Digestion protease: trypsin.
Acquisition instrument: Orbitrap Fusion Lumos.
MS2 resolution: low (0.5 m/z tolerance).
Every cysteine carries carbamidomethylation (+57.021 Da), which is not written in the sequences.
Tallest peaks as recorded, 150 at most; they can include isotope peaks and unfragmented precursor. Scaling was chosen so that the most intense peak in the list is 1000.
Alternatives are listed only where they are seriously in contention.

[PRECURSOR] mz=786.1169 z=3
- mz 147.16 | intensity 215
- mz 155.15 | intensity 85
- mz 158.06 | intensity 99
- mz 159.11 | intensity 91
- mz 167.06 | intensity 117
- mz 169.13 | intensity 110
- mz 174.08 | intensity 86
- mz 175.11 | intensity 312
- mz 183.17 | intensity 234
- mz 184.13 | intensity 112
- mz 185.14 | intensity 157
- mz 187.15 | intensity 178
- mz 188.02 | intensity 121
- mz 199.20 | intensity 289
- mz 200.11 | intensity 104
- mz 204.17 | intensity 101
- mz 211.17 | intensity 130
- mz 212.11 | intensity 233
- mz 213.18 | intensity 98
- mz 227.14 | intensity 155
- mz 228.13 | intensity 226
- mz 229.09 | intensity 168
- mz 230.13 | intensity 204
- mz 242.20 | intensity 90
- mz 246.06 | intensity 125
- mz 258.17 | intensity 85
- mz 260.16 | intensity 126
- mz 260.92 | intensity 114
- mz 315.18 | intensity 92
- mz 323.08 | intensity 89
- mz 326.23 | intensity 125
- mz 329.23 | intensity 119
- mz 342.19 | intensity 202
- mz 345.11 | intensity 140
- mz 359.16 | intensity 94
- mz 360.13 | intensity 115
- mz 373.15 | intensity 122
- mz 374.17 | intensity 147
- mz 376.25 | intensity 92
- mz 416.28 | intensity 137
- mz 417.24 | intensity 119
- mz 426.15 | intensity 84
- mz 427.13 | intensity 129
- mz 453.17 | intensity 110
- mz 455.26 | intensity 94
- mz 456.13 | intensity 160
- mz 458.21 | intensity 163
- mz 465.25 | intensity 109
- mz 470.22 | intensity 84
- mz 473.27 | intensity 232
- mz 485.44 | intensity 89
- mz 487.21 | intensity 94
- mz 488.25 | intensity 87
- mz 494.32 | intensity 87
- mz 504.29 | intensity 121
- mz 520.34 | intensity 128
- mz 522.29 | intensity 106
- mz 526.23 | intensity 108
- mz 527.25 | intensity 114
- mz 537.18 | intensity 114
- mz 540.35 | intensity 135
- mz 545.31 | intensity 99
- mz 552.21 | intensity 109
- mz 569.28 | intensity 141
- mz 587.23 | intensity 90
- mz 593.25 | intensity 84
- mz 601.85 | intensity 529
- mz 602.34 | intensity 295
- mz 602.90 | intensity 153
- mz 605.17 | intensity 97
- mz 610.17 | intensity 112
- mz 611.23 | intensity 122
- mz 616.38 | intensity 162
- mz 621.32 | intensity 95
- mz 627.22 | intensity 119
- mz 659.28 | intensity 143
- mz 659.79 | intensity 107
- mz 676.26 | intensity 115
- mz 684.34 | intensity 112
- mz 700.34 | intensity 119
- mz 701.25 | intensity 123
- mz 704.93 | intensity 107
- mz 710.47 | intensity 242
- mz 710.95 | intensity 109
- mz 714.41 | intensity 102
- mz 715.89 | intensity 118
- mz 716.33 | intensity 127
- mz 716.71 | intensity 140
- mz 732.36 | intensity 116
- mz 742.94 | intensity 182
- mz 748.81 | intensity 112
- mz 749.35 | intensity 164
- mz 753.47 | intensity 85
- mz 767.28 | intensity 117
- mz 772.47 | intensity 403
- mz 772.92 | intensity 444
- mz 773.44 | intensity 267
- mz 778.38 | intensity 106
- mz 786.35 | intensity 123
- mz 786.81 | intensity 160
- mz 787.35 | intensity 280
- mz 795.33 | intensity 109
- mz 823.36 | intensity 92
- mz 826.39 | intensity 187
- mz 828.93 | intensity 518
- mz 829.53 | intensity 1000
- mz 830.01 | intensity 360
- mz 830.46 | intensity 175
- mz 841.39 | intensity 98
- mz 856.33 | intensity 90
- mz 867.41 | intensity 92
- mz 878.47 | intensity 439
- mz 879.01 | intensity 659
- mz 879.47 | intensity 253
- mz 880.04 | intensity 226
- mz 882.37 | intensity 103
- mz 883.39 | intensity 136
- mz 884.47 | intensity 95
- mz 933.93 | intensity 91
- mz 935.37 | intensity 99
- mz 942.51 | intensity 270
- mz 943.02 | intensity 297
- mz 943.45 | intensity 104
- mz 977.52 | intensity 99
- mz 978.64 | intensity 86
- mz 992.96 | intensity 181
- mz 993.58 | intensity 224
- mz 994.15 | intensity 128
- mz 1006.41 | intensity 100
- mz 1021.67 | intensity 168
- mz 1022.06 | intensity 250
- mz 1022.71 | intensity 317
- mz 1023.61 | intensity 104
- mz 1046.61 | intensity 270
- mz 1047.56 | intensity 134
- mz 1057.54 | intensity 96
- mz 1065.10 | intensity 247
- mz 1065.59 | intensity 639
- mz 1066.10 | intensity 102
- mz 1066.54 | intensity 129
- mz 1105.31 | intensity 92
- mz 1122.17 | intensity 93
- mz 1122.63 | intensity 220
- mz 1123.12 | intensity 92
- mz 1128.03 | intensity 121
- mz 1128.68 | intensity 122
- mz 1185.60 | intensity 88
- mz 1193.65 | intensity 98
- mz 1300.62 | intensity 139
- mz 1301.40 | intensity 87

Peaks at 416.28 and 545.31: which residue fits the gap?
The spacing of 129.03 matches glutamate (E), whose residue mass is 129.04.

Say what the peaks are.
y1 +R	175.11
y2 +A	246.06
y3 +V	345.11
y4 +A	416.28
y5 +E	545.31
y6 +A	616.38
y8 +PL	826.39
y9 +G	883.39
y10 +Y	1046.61
y11++ +R	601.85
y13++ +LD	715.89
y14++ +L	772.92
y15++ +I	828.93
y16++ +V	878.47
y20++	1065.59
y21++ +N	1122.17
b3 +INS	315.18
b5 +GT	473.27
b7 +KV	700.34
b10-NH3	1022.71
b2 or y2-H2O	228.13
y19++ or b10-H2O	1021.67
y9 isotope	884.47
b10-NH3 isotope	1023.61
y10 isotope	1047.56

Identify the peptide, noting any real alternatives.
INSGTKVILLDRYGPLAEAVAR
Reliability: very high

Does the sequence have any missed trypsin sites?
Cleavage did not occur after K6 and R12; the total is 2.

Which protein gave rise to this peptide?
Calcium sensing receptor (CaS, Q75T33), residues 296 to 317 (shared; other genes: 1).

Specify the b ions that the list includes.
b3, b5 and b7.